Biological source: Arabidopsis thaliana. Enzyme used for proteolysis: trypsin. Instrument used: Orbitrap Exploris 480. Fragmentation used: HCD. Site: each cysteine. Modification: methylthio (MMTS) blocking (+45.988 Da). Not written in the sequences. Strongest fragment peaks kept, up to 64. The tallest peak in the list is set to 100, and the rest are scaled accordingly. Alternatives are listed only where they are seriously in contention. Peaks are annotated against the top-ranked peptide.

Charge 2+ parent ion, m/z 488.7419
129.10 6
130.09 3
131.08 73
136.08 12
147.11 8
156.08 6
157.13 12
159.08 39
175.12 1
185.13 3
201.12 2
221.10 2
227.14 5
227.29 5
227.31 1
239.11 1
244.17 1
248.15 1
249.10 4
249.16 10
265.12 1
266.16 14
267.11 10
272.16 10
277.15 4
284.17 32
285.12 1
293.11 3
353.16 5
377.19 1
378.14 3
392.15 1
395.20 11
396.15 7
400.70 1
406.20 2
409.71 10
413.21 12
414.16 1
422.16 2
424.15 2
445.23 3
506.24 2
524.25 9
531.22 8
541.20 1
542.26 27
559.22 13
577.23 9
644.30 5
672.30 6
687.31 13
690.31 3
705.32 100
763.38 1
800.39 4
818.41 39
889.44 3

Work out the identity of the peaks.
{"147.11": "y1", "284.17": "y2", "413.21": "y3", "542.26": "y4", "705.32": "y5", "353.16": "y5^2", "818.41": "y6", "409.71": "y6^2", "889.44": "y7", "445.23": "y7^2", "159.08": "b2", "272.16": "b3", "129.10": "y1-H2O", "130.09": "y1-NH3", "266.16": "y2-H2O", "395.20": "y3-H2O", "524.25": "y4-H2O", "687.31": "y5-H2O", "800.39": "y6-H2O", "400.70": "y6-H2O^2", "131.08": "a2", "244.17": "a3", "157.13": "internal-AI-CO", "185.13": "internal-AI", "239.11": "internal-EH-CO", "249.10": "internal-EH-H2O", "249.16": "internal-IY-CO", "265.12": "internal-YE-CO", "267.11": "internal-EH", "277.15": "internal-IY", "293.11": "internal-YE", "378.14": "internal-EEH-H2O", "396.15": "internal-EEH", "406.20": "internal-IYE", "422.16": "internal-YEE", "559.22": "internal-YEEH", "136.08": "imm. Y"}

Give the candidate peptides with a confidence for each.
1. SAIYEEHK (almost certain)

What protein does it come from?
Autophagy-related protein 8d (ATG8D, Q9SL04), residues 93 to 100; it is shared, with other genes numbering 4.